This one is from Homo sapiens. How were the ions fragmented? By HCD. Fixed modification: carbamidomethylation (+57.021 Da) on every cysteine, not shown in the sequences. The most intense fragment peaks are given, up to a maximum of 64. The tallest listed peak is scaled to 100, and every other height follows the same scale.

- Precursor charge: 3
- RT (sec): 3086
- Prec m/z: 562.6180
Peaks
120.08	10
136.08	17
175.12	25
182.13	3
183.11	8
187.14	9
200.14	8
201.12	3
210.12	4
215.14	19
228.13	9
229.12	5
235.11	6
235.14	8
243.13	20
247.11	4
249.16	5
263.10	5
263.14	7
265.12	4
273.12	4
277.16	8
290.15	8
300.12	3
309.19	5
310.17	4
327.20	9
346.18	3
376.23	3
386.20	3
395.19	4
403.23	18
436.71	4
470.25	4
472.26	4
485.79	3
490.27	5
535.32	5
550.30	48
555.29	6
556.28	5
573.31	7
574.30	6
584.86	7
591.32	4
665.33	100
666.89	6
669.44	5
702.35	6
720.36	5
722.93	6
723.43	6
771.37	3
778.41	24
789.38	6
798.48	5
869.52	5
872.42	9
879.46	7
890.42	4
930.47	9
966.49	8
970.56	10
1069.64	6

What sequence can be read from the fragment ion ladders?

The precursor sits at m/z 562.6180 with charge 3+, so the neutral mass is 1684.832 Da.

y series, reading in from the C-terminus, initial value water plus a proton (19.018):
y1 175.12: +156.10 = R
y2 290.15: +115.03 = D
y3 403.23: +113.08 = L/I
y4 550.30: +147.07 = F
y5 665.33: +115.03 = D
y6 778.41: +113.08 = L/I
y7 879.46: +101.05 = T
y8 966.49: +87.03 = S
From the last y ion to the whole peptide (MH+): 719.35 = unidentified residues

Series: b; read from: N-terminus; start: a proton (1.007):
b2 228.13: +227.12 = a gap that could be A + R, or L/I + N, or Q + V
b3 327.20: +99.07 = V
b4 490.27: +163.07 = Y
b5 591.32: +101.05 = T
b6 720.36: +129.04 = E

These singly charged ions give only part of the sequence: (227.12 Da)VYTESTLDFLDR. L stands for leucine or isoleucine, which have the same mass.

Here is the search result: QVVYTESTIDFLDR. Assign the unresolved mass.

The gap of 227.12 is QV, calculated 227.127.
Total: 1684.831 Da calculated, 1684.832 Da from the precursor.

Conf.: almost certain
Annotated peaks: immonium F (120.08), immonium Y (136.08), y(1) (175.12), int. TI-CO (187.14), a(2) (200.14), int. ID-CO (201.12), b(2)-H2O (210.12), int. TI (215.14), b(2) (228.13), int. ID (229.12), int. DF-CO (235.11), int. VY-CO (235.14), int. YT-H2O (247.11), int. DF (263.10), int. VY (263.14), int. YT (265.12), y(2)-NH3 (273.12), y(2) (290.15), b(3)-H2O (309.19), b(3)-NH3 (310.17), b(3) (327.20), y(3) (403.23), b(4)-H2O (472.26), b(4) (490.27), y(4) (550.30), b(5)-H2O (573.31), b(5) (591.32), y(5) (665.33), b(6)-H2O (702.35), b(6) (720.36), y(6) (778.41), b(7)-H2O (789.38), y(7) (879.46), b(8)-H2O (890.42), y(8) (966.49)